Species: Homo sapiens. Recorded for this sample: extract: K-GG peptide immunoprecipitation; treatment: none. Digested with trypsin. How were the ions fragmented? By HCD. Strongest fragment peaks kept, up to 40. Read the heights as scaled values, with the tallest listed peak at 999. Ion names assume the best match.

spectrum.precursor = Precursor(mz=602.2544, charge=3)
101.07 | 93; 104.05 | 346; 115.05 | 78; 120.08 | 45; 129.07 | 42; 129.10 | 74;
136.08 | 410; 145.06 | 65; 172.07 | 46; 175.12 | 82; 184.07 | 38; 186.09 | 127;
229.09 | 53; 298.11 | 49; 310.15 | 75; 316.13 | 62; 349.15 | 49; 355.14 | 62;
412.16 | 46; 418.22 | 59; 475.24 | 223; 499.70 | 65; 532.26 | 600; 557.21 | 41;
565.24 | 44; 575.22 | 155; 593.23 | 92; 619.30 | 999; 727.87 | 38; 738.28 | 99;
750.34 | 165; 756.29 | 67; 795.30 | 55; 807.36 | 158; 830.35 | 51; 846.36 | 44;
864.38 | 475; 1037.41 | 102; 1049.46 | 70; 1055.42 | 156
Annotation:
175.12	y1 +R
418.22	y3 +GW
475.24	y4 +G
532.26	y5 +G
619.30	y6 +S
310.15	y6(2+)
750.34	y7 +M
807.36	y8 +G
864.38	y9 +G
1049.46	y11 +GQ
115.05	b2 +GG
172.07	b3 +G
229.09	b4 +G
316.13	b5 +S
593.23	b8 +GGY
756.29	b9 +Y
1055.42	b13
846.36	y9-H2O
298.11	b5-H2O
355.14	b6-H2O
412.16	b7-H2O
575.22	b8-H2O
738.28	b9-H2O
795.30	b10-H2O
1037.41	b13-H2O
565.24	a8
145.06	int GS
186.09	int GQ
349.15	int YGQ
101.07	imm Q
104.05	imm M
136.08	imm Y
Proposed peptides:
- GGGGSGGYYGQGGMSGGGWR (near certain)
Mods: none
Elemental formula: C75H105N25O26S
Calculated mass: 1803.7383 Da
Precursor mass error: +1.7 ppm
Share of listed intensity explained: 93%
Cleavages seen: 14 of 19
Protein match: Heterogeneous nuclear ribonucleoprotein H3 (HNRNPH3, P31942)
Location: 324-343
Taxon: Homo sapiens
Observed mass: 1803.741 Da
Order not shown by the fragments: G6-Y8, G10-Q11, G18-W19